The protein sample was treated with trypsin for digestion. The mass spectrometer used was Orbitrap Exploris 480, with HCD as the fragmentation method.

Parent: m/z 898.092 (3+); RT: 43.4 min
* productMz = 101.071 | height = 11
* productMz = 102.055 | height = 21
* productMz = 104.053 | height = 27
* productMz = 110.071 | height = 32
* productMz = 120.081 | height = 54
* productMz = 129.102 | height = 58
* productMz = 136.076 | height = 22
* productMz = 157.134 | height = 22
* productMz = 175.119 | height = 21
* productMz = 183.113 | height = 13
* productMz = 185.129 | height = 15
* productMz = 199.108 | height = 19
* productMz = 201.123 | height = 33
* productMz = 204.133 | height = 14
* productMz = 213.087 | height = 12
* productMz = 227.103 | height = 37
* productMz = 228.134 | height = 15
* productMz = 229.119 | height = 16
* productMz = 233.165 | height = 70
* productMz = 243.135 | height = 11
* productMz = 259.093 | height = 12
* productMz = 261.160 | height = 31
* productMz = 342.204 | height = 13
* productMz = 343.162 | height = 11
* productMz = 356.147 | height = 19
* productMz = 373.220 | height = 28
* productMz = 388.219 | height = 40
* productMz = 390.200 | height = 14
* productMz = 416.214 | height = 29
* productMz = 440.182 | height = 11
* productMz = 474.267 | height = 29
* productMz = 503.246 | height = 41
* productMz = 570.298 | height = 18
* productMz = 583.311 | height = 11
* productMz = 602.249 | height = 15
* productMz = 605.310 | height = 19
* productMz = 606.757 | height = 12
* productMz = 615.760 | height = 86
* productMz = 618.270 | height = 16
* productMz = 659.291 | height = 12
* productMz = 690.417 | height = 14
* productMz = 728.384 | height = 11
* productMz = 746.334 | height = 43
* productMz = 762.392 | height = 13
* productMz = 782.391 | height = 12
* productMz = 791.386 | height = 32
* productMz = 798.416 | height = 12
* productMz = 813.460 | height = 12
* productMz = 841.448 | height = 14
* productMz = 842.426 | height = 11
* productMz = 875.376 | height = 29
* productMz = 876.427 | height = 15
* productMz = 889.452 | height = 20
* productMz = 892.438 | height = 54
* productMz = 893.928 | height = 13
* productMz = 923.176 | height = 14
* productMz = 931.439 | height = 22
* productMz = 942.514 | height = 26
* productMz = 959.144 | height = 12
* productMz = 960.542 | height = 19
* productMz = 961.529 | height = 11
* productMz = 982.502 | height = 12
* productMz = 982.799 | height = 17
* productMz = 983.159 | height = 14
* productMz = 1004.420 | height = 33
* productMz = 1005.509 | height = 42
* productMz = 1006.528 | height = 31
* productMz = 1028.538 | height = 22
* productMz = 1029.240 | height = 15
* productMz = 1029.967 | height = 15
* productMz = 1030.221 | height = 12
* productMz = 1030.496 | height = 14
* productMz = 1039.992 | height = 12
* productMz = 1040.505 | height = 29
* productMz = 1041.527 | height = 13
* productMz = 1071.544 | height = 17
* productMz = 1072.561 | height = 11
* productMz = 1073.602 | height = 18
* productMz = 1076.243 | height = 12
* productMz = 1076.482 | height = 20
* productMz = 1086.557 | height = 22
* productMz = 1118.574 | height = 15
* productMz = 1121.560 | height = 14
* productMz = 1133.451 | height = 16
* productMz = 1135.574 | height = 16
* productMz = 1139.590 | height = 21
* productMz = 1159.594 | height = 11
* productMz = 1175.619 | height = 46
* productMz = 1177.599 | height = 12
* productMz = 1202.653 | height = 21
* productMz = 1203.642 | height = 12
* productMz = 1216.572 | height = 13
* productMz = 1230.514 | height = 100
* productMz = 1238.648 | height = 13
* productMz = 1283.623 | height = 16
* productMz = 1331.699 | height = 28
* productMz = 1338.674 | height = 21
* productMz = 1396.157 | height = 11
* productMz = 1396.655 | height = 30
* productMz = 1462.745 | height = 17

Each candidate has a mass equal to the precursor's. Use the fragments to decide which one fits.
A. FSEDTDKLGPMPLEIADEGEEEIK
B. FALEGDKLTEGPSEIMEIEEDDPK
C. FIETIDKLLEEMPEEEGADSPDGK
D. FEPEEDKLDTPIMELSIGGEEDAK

Option C. Series b and y, matched ions: 0 for A, 1 for B, 17 for C and 1 for D.

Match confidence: 0.99
Assignments: y12+ 1230.514; y12++ 615.760; a2+ 233.165; y1-H2O+ 129.102; immonium F 120.081; y8+ 746.334; y5+ 503.246; y10+ 1004.420; b2+ 261.160; y4+ 416.214; y9+ 875.376; b11+ 1331.699; immonium M 104.053; b8-H2O+ 942.514; immonium E 102.055; b10+ 1202.653; internal PEE 356.147; b8+ 960.542; b12+ 1462.745; y6+ 618.270; y11+ 1133.451; y2+ 204.133; b3+ 390.200; y22++ 1216.572; y12-H2O++ 606.757
Probable second peptide in the scan: EVGGNYGLLTWMTPTR, charge 2, m/z 897.95; its peaks: y1+ 175.119; b2+ 229.119; b4+ 343.162; y3+ 373.220; y4+ 474.267; y5+ 605.310; y6+ 791.386; y7+ 892.438; y10+ 1175.619